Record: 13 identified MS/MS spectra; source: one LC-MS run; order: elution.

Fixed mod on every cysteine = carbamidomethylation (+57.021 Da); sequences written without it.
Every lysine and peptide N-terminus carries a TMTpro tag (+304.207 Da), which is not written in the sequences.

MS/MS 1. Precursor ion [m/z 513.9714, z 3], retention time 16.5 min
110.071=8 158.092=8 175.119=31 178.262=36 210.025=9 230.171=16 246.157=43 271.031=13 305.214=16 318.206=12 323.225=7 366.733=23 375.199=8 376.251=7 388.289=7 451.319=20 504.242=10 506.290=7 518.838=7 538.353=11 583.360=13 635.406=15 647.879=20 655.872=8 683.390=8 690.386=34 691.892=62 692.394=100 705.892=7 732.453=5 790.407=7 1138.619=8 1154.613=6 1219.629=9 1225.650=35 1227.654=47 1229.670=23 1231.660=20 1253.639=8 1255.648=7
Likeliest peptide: AVKEEEAR
Estimated confidence: firm, 99%
Annotated peaks: 158.09 -> y(1)-NH3 | 175.12 -> y(1) | 246.16 -> y(2) | 305.21 -> cleaved tag | 375.20 -> y(3) | 376.25 -> b(1) | 504.24 -> y(4) | 518.84 -> b(4)++ | 583.36 -> b(5)++ | 647.88 -> b(6)++

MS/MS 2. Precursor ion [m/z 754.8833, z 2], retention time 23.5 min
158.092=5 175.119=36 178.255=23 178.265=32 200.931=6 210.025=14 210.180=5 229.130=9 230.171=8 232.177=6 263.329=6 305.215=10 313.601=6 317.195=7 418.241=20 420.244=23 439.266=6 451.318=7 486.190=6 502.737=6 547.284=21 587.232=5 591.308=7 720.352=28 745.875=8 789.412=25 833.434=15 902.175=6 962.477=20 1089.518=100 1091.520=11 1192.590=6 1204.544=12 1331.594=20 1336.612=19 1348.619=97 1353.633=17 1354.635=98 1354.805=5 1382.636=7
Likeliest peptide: DGNELEETAAR
Estimated confidence: firm, 99%
Annotated peaks: 158.09 -> y(1)-NH3 | 175.12 -> y(1) | 229.13 -> y(2)-NH3 | 305.22 -> cleaved tag | 317.20 -> y(3) | 418.24 -> y(4) | 420.24 -> b(1) | 547.28 -> y(5) | 591.31 -> b(3) | 720.35 -> b(4) | 745.88 -> precursor-H2O++ | 789.41 -> y(7) | 833.43 -> b(5) | 962.48 -> b(6) | 1089.52 -> y(10) | 1091.52 -> b(7)

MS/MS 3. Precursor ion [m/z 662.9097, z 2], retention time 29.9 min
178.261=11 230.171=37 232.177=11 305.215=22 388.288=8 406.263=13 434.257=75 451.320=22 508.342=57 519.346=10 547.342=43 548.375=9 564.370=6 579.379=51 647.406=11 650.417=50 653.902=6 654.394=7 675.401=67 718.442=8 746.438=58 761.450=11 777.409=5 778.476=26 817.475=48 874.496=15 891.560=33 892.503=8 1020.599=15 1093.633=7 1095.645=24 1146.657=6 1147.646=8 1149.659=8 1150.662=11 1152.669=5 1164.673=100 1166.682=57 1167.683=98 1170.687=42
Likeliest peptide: ELQAAGK
Estimated confidence: firm, 99%
Annotated peaks: 305.22 -> cleaved tag | 406.26 -> a(1) | 434.26 -> b(1) | 451.32 -> y(1) | 508.34 -> y(2) | 519.35 -> a(2) | 547.34 -> b(2) | 579.38 -> y(3) | 647.41 -> a(3) | 650.42 -> y(4) | 653.90 -> precursor-H2O++ | 654.39 -> precursor-NH3++ | 675.40 -> b(3) | 718.44 -> a(4) | 746.44 -> b(4) | 761.45 -> y(5)-NH3 | 778.48 -> y(5) | 817.48 -> b(5) | 874.50 -> b(6) | 891.56 -> y(6)

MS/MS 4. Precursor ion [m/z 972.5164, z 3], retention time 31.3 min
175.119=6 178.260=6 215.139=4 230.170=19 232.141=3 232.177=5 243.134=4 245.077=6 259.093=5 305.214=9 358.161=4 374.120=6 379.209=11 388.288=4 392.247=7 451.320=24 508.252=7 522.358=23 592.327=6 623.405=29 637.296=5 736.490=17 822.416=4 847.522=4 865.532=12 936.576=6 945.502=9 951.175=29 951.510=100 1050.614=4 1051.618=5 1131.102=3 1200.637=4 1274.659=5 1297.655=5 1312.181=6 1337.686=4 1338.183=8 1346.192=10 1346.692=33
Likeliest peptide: SAETEKEM(ox)ANMKEEFGR
Estimated confidence: good, 90%
Annotated peaks: 175.12 -> y(1) | 232.14 -> y(2) | 305.21 -> cleaved tag | 379.21 -> y(3) | 392.25 -> b(1) | 508.25 -> y(4) | 592.33 -> b(3) | 637.30 -> y(5) | 822.42 -> b(5) | 951.18 -> precursor-CH4SO+++ | 1131.10 -> b(12)-H2O++ | 1200.64 -> y(7) | 1297.66 -> y(8)-NH3

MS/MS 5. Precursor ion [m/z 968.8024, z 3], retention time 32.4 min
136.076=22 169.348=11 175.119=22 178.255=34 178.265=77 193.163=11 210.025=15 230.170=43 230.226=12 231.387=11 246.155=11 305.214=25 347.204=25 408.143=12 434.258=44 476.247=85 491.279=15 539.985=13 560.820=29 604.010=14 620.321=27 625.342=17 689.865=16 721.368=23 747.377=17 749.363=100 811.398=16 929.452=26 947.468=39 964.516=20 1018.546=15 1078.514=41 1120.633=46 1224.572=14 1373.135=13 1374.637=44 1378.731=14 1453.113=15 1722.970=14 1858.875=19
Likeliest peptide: EGEEPTVYSDDEEPKDETAR
Estimated confidence: firm, 99%
Annotated peaks: 136.08 -> immonium Y | 175.12 -> y(1) | 246.16 -> y(2) | 305.21 -> cleaved tag | 347.20 -> y(3) | 434.26 -> b(1) | 476.25 -> y(4) | 491.28 -> b(2) | 560.82 -> y(7)++ | 620.32 -> b(3) | 625.34 -> y(8)++ | 689.87 -> y(9)++ | 721.37 -> a(4) | 747.38 -> y(10)++ | 749.36 -> b(4) | 929.45 -> b(6)-H2O | 947.47 -> b(6) | 1078.51 -> y(16)++ | 1120.63 -> y(7) | 1378.73 -> y(9) | 1858.88 -> y(13)

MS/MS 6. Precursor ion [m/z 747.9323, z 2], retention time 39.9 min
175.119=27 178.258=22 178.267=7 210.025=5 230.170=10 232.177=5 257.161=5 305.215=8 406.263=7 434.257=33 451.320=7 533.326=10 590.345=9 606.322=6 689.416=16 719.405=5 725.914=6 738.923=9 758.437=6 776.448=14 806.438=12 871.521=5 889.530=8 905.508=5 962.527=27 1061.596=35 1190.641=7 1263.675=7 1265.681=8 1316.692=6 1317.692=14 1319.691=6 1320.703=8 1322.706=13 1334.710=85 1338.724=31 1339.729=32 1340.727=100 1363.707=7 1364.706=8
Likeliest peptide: EVGVSISGSTVR
Estimated confidence: good, 90%
Annotated peaks: 175.12 -> y(1) | 257.16 -> y(2)-NH3 | 305.22 -> cleaved tag | 406.26 -> a(1) | 434.26 -> b(1) | 533.33 -> b(2) | 590.35 -> b(3) | 606.32 -> y(6) | 689.42 -> b(4) | 719.41 -> y(7) | 738.92 -> precursor-H2O++ | 758.44 -> b(5)-H2O | 776.45 -> b(5) | 806.44 -> y(8) | 871.52 -> b(6)-H2O | 889.53 -> b(6) | 905.51 -> y(9) | 962.53 -> y(10) | 1061.60 -> y(11)

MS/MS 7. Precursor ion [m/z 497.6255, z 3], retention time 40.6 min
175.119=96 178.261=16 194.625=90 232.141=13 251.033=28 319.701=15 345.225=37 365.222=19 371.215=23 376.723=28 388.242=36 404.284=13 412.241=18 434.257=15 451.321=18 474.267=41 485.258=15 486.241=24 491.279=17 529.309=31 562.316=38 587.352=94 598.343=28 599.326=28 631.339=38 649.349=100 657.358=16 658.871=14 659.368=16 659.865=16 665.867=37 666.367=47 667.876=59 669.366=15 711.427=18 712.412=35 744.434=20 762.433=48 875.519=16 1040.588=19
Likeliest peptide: EGASILLDGRR
Estimated confidence: firm, 99%
Annotated peaks: 175.12 -> y(1) | 194.63 -> y(3)++ | 365.22 -> y(6)++ | 371.22 -> y(3)-NH3 | 388.24 -> y(3) | 434.26 -> b(1) | 485.26 -> y(4)-H2O | 486.24 -> y(4)-NH3 | 491.28 -> b(2) | 529.31 -> y(10)++ | 562.32 -> b(3) | 598.34 -> y(5)-H2O | 599.33 -> y(5)-NH3 | 631.34 -> b(4)-H2O | 649.35 -> b(4) | 711.43 -> y(6)-H2O | 712.41 -> y(6)-NH3 | 762.43 -> b(5) | 875.52 -> b(6) | 1040.59 -> y(10)-NH3

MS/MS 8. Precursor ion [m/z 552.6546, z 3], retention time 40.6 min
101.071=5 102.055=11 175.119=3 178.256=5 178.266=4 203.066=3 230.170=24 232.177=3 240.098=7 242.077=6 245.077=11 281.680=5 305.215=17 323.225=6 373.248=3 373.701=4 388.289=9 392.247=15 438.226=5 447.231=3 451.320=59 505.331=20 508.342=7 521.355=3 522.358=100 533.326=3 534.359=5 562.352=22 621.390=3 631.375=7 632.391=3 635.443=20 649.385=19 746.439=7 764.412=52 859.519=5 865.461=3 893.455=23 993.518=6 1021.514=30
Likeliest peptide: SLGSDEQIAK
Estimated confidence: firm, 99%
Annotated peaks: 101.07 -> immonium Q | 102.06 -> immonium E | 203.07 -> int(SD) | 245.08 -> int(DE) | 305.22 -> cleaved tag | 392.25 -> b(1) | 451.32 -> y(1) | 505.33 -> b(2) | 522.36 -> y(2) | 534.36 -> a(3) | 562.35 -> b(3) | 621.39 -> a(4) | 631.38 -> b(4)-H2O | 635.44 -> y(3) | 649.39 -> b(4) | 764.41 -> b(5) | 865.46 -> a(6) | 893.46 -> b(6) | 993.52 -> a(7) | 1021.51 -> b(7)

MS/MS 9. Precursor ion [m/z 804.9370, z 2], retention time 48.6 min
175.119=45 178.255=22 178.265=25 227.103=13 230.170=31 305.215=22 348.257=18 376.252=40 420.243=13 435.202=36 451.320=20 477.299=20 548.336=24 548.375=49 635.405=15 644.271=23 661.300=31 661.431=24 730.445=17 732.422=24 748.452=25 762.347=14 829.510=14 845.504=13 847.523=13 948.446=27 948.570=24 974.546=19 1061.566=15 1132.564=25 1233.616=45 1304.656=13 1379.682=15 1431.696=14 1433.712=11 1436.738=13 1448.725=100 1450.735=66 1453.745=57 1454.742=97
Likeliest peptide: ATALSVTPEMER
Estimated confidence: firm, 99%
Annotated peaks: 175.12 -> y(1) | 227.10 -> int(PE) | 305.22 -> cleaved tag | 348.26 -> a(1) | 376.25 -> b(1) | 435.20 -> y(3) | 477.30 -> b(2) | 548.34 -> b(3) | 644.27 -> y(5)-NH3 | 661.30 -> y(5) | 730.45 -> b(5)-H2O | 748.45 -> b(5) | 762.35 -> y(6) | 829.51 -> b(6)-H2O | 847.52 -> b(6) | 948.45 -> y(8) | 948.57 -> b(7) | 1132.56 -> y(10) | 1233.62 -> y(11)

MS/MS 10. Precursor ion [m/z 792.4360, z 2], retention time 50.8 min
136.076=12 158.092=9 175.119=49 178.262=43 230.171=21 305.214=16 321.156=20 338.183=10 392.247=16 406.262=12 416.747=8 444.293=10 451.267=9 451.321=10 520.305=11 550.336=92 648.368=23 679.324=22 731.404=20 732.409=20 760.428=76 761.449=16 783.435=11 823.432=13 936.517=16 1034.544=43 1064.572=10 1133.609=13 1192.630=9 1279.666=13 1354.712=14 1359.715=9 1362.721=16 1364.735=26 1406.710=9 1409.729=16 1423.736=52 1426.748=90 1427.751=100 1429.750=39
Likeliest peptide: SQQLASDVLYR
Estimated confidence: good, 90%
Annotated peaks: 136.08 -> immonium Y | 158.09 -> y(1)-NH3 | 175.12 -> y(1) | 305.21 -> cleaved tag | 321.16 -> y(2)-NH3 | 338.18 -> y(2) | 392.25 -> b(1) | 451.27 -> y(3) | 520.31 -> b(2) | 550.34 -> y(4) | 648.37 -> b(3) | 761.45 -> b(4) | 783.44 -> precursor-H2O++ | 823.43 -> y(7) | 936.52 -> y(8) | 1034.54 -> b(7) | 1064.57 -> y(9) | 1133.61 -> b(8) | 1192.63 -> y(10)

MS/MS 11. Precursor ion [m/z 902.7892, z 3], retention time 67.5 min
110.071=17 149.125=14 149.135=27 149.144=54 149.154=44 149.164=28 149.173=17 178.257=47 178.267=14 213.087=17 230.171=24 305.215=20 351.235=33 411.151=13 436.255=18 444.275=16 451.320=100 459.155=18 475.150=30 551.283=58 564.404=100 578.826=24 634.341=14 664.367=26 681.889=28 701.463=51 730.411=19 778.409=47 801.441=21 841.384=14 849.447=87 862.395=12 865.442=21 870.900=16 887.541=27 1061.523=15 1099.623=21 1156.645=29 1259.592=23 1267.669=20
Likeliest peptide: MDINAPDM(ox)DVQGPDWHLK
Estimated confidence: firm, 99%
Annotated peaks: 110.07 -> immonium H | 213.09 -> int(PD) | 305.22 -> cleaved tag | 351.24 -> y(3)++ | 436.26 -> b(1) | 444.28 -> y(4)++ | 451.32 -> y(1) | 475.15 -> int(PDM(ox)D) | 551.28 -> b(2) | 564.40 -> y(2) | 578.83 -> y(7)++ | 634.34 -> y(8)-NH3++ | 664.37 -> b(3) | 701.46 -> y(3) | 778.41 -> b(4) | 849.45 -> b(5) | 887.54 -> y(4) | 1061.52 -> b(7) | 1099.62 -> y(6) | 1156.65 -> y(7) | 1259.59 -> b(9)-CH4SO | 1267.67 -> y(8)-NH3

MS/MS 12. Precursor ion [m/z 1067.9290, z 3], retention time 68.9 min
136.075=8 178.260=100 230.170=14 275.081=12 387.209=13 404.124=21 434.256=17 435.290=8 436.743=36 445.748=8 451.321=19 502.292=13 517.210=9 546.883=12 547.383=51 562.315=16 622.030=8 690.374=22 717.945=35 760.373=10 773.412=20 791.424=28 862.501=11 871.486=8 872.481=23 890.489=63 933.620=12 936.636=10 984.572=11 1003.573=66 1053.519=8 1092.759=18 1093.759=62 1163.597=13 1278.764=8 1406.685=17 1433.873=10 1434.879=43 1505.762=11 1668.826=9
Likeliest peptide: EQGATVLCGGEVYVPEDPKLK
Estimated confidence: firm, 99%
Annotated peaks: 136.08 -> immonium Y | 275.08 -> int(CGG) | 404.12 -> int(CGGE) | 434.26 -> b(1) | 451.32 -> y(1) | 547.38 -> y(4)++ | 562.32 -> b(2) | 690.37 -> b(4) | 717.95 -> y(7)++ | 773.41 -> b(5)-H2O | 791.42 -> b(5) | 862.50 -> a(6) | 871.49 -> int(PEDPK) | 872.48 -> b(6)-H2O | 890.49 -> b(6) | 984.57 -> int(PEDPKL) | 1003.57 -> b(7) | 1093.76 -> y(4) | 1163.60 -> b(8) | 1406.69 -> b(11) | 1434.88 -> y(7) | 1505.76 -> b(12) | 1668.83 -> b(13)

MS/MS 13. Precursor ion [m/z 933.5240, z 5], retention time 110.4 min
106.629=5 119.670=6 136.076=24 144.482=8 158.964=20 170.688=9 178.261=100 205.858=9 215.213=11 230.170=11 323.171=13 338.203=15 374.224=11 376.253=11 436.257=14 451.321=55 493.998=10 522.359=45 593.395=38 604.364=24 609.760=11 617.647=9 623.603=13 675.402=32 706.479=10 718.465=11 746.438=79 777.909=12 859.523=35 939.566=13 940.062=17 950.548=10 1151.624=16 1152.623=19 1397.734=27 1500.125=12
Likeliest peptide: AEVAAIYEPPQIGTQNSLELLEDPKAEVVDEIAAK
Estimated confidence: good, 90%
Annotated peaks: 136.08 -> immonium Y | 323.17 -> int(PPQ) | 376.25 -> b(1) | 436.26 -> int(PPQI) | 451.32 -> y(1) | 522.36 -> y(2) | 593.40 -> y(3) | 604.36 -> b(3) | 675.40 -> b(4) | 706.48 -> y(4) | 746.44 -> b(5) | 859.52 -> b(6) | 939.57 -> y(12)++ | 940.06 -> y(12)++ 13C | 950.55 -> y(6) | 1151.62 -> b(8) | 1152.62 -> b(8) 13C

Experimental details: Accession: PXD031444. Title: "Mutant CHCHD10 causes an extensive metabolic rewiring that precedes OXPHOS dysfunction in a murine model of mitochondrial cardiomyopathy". The sample comes from Mus musculus. Cleavage enzyme: trypsin. MS2 spectra: HCD, acquired on Orbitrap Fusion Lumos.